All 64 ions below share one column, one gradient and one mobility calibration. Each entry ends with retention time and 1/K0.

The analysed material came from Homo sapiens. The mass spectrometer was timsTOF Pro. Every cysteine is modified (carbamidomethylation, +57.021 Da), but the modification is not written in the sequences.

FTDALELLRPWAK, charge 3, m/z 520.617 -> 1/K0 0.895, RT 80.9 min
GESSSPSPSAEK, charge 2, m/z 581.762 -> 1/K0 0.873, RT 8.5 min
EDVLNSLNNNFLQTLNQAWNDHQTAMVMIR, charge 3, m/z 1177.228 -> 1/K0 1.140, RT 105.2 min
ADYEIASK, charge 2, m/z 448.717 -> 1/K0 0.788, RT 23.7 min
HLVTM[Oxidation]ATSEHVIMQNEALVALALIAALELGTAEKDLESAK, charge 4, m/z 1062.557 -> 1/K0 1.267, RT 111.7 min
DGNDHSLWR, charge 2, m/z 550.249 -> 1/K0 0.871, RT 28.2 min
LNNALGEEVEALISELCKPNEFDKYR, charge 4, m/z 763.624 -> 1/K0 0.976, RT 103.1 min
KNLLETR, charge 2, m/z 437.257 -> 1/K0 0.798, RT 17.7 min
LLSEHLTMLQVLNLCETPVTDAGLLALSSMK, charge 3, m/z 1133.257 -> 1/K0 1.132, RT 106.8 min
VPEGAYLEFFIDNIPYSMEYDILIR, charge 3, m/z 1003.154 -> 1/K0 1.048, RT 113.5 min
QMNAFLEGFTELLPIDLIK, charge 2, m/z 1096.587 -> 1/K0 1.264, RT 112.8 min
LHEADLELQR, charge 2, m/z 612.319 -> 1/K0 0.935, RT 34.1 min
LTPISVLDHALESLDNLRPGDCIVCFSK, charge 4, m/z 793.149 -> 1/K0 0.909, RT 106.0 min
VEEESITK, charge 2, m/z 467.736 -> 1/K0 0.794, RT 19.1 min
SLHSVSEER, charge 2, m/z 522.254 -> 1/K0 0.842, RT 9.0 min
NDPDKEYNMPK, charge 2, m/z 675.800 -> 1/K0 0.977, RT 23.6 min
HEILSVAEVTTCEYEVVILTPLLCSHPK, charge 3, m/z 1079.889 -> 1/K0 1.237, RT 101.6 min
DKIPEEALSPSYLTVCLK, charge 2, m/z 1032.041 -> 1/K0 1.239, RT 73.5 min
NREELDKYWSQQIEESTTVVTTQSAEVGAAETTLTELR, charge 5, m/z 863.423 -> 1/K0 1.077, RT 92.8 min
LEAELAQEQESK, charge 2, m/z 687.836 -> 1/K0 0.965, RT 31.3 min
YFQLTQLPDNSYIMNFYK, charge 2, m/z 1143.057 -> 1/K0 1.257, RT 95.5 min
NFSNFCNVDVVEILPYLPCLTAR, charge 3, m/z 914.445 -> 1/K0 1.010, RT 106.6 min
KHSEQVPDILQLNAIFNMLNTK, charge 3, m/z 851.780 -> 1/K0 0.980, RT 98.8 min
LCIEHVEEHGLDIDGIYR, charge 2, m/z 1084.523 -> 1/K0 1.250, RT 62.1 min
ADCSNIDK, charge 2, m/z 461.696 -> 1/K0 0.794, RT 2.3 min
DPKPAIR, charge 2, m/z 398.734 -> 1/K0 0.773, RT 12.5 min
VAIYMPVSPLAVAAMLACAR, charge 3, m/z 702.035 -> 1/K0 1.007, RT 109.6 min
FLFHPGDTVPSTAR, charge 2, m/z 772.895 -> 1/K0 1.062, RT 49.1 min
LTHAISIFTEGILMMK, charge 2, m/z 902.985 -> 1/K0 1.173, RT 86.9 min
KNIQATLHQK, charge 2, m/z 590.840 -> 1/K0 0.911, RT 5.0 min
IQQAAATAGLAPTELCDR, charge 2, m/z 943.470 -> 1/K0 1.144, RT 51.6 min
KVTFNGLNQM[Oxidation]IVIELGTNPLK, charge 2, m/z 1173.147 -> 1/K0 1.307, RT 81.2 min
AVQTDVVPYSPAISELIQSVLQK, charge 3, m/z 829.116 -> 1/K0 0.962, RT 108.9 min
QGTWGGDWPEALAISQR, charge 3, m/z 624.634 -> 1/K0 0.897, RT 77.0 min
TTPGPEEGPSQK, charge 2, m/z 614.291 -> 1/K0 0.892, RT 18.2 min
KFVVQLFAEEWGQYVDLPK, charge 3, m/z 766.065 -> 1/K0 0.976, RT 99.9 min
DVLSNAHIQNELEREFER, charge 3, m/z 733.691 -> 1/K0 0.960, RT 64.6 min
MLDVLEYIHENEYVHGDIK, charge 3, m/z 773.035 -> 1/K0 0.992, RT 76.8 min
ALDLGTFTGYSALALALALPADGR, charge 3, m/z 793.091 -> 1/K0 1.075, RT 109.6 min
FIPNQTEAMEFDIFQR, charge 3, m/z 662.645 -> 1/K0 0.914, RT 84.6 min
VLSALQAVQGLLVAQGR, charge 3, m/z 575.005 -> 1/K0 0.872, RT 95.0 min
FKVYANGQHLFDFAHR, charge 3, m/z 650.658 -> 1/K0 0.925, RT 53.1 min
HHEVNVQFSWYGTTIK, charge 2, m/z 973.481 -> 1/K0 1.186, RT 55.6 min
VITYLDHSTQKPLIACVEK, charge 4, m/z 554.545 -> 1/K0 0.895, RT 50.5 min
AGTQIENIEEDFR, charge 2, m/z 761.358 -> 1/K0 1.030, RT 59.3 min
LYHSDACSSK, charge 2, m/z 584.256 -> 1/K0 0.889, RT 1.6 min
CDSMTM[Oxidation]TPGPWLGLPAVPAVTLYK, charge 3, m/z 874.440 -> 1/K0 1.008, RT 106.8 min
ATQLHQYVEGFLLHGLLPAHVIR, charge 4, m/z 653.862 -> 1/K0 0.920, RT 83.2 min
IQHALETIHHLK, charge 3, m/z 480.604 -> 1/K0 0.794, RT 24.2 min
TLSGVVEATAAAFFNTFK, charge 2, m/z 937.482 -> 1/K0 1.154, RT 110.2 min
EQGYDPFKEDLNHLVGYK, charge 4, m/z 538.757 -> 1/K0 0.872, RT 66.1 min
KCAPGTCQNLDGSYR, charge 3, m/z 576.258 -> 1/K0 0.830, RT 25.2 min
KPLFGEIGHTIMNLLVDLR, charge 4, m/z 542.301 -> 1/K0 0.820, RT 104.6 min
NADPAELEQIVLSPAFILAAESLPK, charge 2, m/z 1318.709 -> 1/K0 1.354, RT 112.6 min
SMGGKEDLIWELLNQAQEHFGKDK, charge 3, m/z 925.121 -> 1/K0 1.099, RT 89.6 min
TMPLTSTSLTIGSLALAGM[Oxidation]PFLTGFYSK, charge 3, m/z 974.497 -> 1/K0 1.067, RT 107.5 min
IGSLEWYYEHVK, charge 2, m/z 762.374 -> 1/K0 1.082, RT 58.7 min
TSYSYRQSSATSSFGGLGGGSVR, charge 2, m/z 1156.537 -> 1/K0 1.249, RT 53.7 min
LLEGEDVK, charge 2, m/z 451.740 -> 1/K0 0.810, RT 29.0 min
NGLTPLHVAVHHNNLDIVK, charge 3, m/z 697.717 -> 1/K0 0.964, RT 46.3 min
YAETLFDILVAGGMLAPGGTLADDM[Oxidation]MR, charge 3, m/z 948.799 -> 1/K0 1.024, RT 110.3 min
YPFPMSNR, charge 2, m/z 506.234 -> 1/K0 0.833, RT 43.7 min
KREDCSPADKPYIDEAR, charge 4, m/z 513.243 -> 1/K0 0.847, RT 23.1 min
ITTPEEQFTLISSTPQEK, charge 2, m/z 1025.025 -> 1/K0 1.235, RT 65.8 min